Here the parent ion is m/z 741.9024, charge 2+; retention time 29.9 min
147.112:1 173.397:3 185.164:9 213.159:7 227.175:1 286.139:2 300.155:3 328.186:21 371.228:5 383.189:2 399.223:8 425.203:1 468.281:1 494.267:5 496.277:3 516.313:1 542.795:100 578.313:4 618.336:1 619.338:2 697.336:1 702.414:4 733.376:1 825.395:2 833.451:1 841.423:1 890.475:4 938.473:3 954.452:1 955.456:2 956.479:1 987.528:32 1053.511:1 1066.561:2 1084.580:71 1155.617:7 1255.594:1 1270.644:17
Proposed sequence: VLDAPPGMSVQQIK
Probability: 99%
Modified residues: none | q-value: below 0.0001 | Organism: Ferrimicrobium acidiphilum | Observed mass: 1481.790 Da
Fragment ions:
y1 147.112
y4 516.313
y6 702.414
y7 833.451
y8 890.475
y9 987.528
y9^2+ 494.267
y10 1084.580
y10^2+ 542.795
y11 1155.617
y11^2+ 578.313
y12 1270.644
b2 213.159
b3 328.186
b4 399.223
b5 496.277
y3-NH3 371.228
y10-H2O 1066.561
a2 185.164
a5 468.281
int(LDA) 300.155

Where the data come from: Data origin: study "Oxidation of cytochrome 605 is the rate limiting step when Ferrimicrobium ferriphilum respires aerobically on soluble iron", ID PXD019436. The sample was obtained from Ferrimicrobium acidiphilum DSM 19497. Recorded for this sample: run type: fraction series; strain: DSM 19497; material: cells; fraction: basic reverse phase fraction 10. Proteolysis was carried out with trypsin. Instrument: Orbitrap Fusion; fragmentation: HCD.